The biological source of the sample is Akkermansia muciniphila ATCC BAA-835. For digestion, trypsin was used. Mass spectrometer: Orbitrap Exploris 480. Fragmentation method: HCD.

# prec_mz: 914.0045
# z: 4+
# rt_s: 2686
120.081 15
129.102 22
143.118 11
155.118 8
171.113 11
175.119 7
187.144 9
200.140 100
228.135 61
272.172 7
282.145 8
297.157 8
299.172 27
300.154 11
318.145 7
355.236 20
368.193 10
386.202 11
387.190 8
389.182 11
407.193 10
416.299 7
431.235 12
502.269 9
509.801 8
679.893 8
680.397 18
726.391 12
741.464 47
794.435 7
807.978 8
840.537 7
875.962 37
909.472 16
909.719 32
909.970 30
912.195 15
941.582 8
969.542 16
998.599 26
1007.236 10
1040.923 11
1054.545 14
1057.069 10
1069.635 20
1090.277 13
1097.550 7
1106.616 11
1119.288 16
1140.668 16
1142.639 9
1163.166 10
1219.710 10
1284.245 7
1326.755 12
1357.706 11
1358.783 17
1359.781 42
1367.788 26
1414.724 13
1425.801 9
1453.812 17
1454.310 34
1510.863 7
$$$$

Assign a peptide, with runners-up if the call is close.
NIASFTIGDPAQLLVNMKEKGVWAAGTVPVEIRK - 99%

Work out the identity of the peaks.
120.081 imm(F); 129.102 y1-18; 143.118 internal IG-28; 171.113 internal IG; 200.140 a2; 228.135 b2; 282.145 b3-17; 297.157 internal PAQ; 299.172 b3; 355.236 internal QLL; 368.193 b4-18; 386.202 b4; 387.190 internal TIGD; 407.193 internal ASFT; 416.299 y3; 741.464 y6; 840.537 y7; 912.195 y25^3; 941.582 y8; 969.542 y27^3; 998.599 y9; 1007.236 y28^3; 1040.923 y29^3; 1057.069 y19^2; 1069.635 y10; 1106.616 y20^2; 1140.668 y11; 1142.639 y32^3; 1163.166 y21^2; 1219.710 y22^2; 1326.755 y12; 1358.783 y25-18^2; 1367.788 y25^2; 1425.801 y13; 1453.812 y27^2; 1454.310 y27^2 M+1

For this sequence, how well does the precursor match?
theoretical_mz=914.0025; error=+2.1 ppm.